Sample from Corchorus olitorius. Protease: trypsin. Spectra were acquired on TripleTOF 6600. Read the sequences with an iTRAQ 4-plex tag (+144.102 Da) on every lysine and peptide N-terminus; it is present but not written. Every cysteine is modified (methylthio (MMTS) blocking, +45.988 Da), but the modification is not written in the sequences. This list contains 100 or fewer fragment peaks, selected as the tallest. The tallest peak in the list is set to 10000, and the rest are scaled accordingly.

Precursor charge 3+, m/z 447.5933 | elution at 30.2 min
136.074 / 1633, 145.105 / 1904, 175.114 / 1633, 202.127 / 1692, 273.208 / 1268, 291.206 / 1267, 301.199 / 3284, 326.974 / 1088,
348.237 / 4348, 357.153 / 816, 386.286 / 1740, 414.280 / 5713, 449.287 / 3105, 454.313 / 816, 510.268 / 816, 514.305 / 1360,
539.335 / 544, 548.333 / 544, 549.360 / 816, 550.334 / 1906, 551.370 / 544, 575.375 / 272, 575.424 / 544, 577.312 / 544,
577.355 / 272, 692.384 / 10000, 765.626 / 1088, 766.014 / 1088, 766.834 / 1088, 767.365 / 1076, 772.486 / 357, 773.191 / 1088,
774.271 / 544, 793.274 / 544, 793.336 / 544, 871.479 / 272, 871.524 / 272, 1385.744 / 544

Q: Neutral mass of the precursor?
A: Using (m/z − 1.00728) × 3, the mass is 1339.758 Da.

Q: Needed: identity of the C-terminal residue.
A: Lysine, written K.

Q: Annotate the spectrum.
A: 136.074 imm(Y); 202.127 b1; 273.208 a2; 301.199 b2; 348.237 y2; 386.286 a3; 414.280 b3; 449.287 y3; 550.334 y4; 577.355 b4; 692.384 b5

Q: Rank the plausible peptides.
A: GVIYDVTTGK
Confidence in the match: confident
Lower-ranked matches: none

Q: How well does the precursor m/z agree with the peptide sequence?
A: The error is -0.8 ppm, given a calculated m/z of 447.5936.

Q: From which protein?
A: Peroxidase (COLO4_18980, A0A1R3J753), residues 26 to 35.